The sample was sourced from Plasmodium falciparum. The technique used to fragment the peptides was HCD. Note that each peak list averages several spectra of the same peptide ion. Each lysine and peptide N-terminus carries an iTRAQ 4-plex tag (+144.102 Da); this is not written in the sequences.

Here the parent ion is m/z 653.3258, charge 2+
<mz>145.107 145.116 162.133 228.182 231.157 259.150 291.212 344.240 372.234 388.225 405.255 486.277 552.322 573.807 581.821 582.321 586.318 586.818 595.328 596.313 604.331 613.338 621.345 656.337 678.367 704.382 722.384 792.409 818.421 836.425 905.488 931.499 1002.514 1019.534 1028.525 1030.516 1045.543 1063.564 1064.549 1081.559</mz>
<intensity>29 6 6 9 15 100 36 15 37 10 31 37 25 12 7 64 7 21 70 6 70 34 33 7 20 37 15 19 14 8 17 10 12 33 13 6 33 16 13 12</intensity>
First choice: NINTS[+79.9663]FNK
Posterior probability: 95%
Also possible: none
Modifications: phosphorylation on S5
Molecular formula: C48[13C]6H89N14[15N]2O19P
Calculated monoisotopic mass: 1304.6370 Da
Order taken from the database: T4-S5
Peak annotations: [(145.107, "intact tag"), (231.157, "a1"), (259.150, "b1"), (291.212, "y1"), (344.240, "a2"), (372.234, "b2"), (388.225, "y2-17"), (405.255, "y2"), (486.277, "b3"), (552.322, "y3"), (604.331, "prec-98^2+"), (621.345, "y4-98"), (722.384, "y5-98"), (836.425, "y6-98")]